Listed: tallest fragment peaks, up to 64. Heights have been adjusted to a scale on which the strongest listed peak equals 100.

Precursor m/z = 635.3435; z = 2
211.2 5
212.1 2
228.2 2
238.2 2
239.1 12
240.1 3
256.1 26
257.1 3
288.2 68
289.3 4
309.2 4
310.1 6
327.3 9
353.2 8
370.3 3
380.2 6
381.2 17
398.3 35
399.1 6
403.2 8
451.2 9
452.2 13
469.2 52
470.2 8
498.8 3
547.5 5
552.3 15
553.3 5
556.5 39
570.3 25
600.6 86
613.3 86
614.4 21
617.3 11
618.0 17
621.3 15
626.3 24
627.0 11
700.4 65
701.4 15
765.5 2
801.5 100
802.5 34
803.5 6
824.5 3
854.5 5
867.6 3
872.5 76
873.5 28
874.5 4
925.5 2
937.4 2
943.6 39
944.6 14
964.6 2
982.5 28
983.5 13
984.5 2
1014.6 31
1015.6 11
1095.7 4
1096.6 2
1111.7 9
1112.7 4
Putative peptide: [Carbamidomethyl]-TPAAATSPIDIR (prob. 0.75)
Precursor neutral mass: 1268.672 Da
Peak identities: 801.5 -> y7 | 613.3 -> y5 | 872.5 -> y8 | 288.2 -> y2 | 700.4 -> y6 | 469.2 -> b5 | 556.5 -> y11++ | 943.6 -> y9 | 398.3 -> b4 | 802.5 -> y7 M+1 | 1014.6 -> y10 | 982.5 -> b10 | 873.5 -> y8 M+1 | 256.1 -> b2 | 570.3 -> b6 | 626.3 -> precursor-H2O++ | 614.4 -> y5 M+1 | 381.2 -> b4-NH3 | 552.3 -> b6-H2O | 701.4 -> y6 M+1 | 944.6 -> y9 M+1 | 983.5 -> b10 M+1 | 452.2 -> b5-NH3 | 239.1 -> b2-NH3 | 1015.6 -> y10 M+1 | 1111.7 -> y11 | 327.3 -> b3 | 451.2 -> b5-H2O | 470.2 -> b5 M+1 | 403.2 -> y3 | 310.1 -> b3-NH3 | 380.2 -> b4-H2O | 399.1 -> b4 M+1 | 854.5 -> y8-H2O | 309.2 -> b3-H2O | 1112.7 -> y11 M+1 | 1095.7 -> b11 | 867.6 -> b9 | 498.8 -> y10-H2O++ | 370.3 -> a4 | 925.5 -> y9-H2O | 228.2 -> a2 | 964.6 -> b10-H2O | 238.2 -> b2-H2O | 1096.6 -> b11 M+1

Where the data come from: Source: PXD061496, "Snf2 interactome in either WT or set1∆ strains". Species sampled: Saccharomyces cerevisiae. Sample details: material: Snf2-GFP affinity purification; extract: GFP nanobody pull-down, in-gel trypsin digest. The digesting enzyme was trypsin. The measurements were made on Orbitrap Fusion. Low-resolution MS/MS; allow 0.5 m/z on fragment masses.